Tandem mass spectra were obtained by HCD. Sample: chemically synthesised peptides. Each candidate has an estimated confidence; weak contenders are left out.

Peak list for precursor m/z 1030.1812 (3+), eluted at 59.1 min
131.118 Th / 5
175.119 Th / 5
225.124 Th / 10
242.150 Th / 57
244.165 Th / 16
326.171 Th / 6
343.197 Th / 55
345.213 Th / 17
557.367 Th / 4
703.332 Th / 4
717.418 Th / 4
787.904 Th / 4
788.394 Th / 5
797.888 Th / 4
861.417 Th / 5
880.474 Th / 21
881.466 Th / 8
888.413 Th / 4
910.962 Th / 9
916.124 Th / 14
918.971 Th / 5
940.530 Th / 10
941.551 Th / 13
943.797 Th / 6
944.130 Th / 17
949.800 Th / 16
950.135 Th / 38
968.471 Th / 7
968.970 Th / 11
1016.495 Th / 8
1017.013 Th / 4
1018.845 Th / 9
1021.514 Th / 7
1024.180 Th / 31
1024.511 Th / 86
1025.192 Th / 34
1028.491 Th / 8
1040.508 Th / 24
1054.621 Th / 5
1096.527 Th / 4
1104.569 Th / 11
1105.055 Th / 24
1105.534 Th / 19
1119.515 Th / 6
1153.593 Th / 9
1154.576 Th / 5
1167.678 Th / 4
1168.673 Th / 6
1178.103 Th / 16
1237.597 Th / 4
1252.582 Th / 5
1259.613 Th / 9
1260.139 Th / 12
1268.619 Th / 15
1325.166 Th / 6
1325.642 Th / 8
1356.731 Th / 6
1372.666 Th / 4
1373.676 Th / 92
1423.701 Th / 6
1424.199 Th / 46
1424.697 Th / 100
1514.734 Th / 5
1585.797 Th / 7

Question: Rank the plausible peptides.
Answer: LQTPMYFFPQHLAFVDIC(+57.02)YTSAITPK - near certain

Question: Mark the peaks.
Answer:
244.165  y2
345.213  y3
717.418  y7
880.474  y8
1040.508  y9
1153.593  y10
1268.619  y11
1514.734  y13
1585.797  y14
1104.569  y19²⁺
1178.103  y20²⁺
1259.613  y21²⁺
1325.166  y22²⁺
1373.676  y23²⁺
916.124  y23³⁺
1424.199  y24²⁺
949.800  y24³⁺
242.150  b2
343.197  b3
1028.491  b8
787.904  b13²⁺
861.417  b14²⁺
910.962  b15²⁺
968.471  b16²⁺
1372.666  b23²⁺
225.124  b2-NH3
326.171  b3-NH3
1016.495  b17-NH3²⁺
1096.527  b18-NH3²⁺
1024.180  p-H2O³⁺
1024.511  p-NH3³⁺
950.135  y24³⁺+i
968.970  b16²⁺+i
1424.697  y24²⁺+i